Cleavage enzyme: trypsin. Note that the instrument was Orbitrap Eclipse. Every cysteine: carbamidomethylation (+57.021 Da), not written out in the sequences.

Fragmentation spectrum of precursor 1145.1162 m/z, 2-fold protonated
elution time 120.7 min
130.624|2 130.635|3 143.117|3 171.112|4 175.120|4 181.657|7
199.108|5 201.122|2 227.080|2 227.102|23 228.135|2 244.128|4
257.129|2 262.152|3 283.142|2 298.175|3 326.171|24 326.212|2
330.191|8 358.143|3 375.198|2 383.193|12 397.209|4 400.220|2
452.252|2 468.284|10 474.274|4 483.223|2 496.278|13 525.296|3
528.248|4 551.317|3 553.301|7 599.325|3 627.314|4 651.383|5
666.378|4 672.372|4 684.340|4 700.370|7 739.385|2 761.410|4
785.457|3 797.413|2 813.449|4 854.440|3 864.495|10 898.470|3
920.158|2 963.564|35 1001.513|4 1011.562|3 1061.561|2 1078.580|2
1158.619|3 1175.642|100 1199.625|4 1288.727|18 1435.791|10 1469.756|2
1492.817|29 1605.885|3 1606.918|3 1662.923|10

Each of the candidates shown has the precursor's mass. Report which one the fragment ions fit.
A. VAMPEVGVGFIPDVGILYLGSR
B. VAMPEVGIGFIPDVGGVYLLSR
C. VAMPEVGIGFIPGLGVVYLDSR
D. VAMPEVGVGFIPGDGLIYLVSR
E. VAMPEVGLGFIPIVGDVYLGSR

VAMPEVGIGFIPDVGGVYLLSR, labeled B. Matched b and y ions stand at 8 for A, 18 for B, 16 for C, 8 for D and 16 for E.

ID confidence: 0.99
Peak annotations:
175.120  y1 +R
262.152  y2 +S
651.383  y5 +YLL
864.495  y8 +GGV
963.564  y9 +V
1078.580  y10 +D
1175.642  y11 +P
1288.727  y12 +I
1435.791  y13 +F
1492.817  y14 +G
1605.885  y15 +I
1662.923  y16 +G
171.112  b2 +VA
528.248  b5 +MPE
627.314  b6 +V
684.340  b7 +G
854.440  b9 +IG
1001.513  b10 +F
1061.561  y10-NH3
1158.619  y11-NH3
143.117  a2
599.325  a6
199.108  int PE-CO
201.122  int LS
227.102  int PE
228.135  int GIG
326.171  int PEV
358.143  int MPE
383.193  int PEVG
496.278  int PEVGI
553.301  int PEVGIG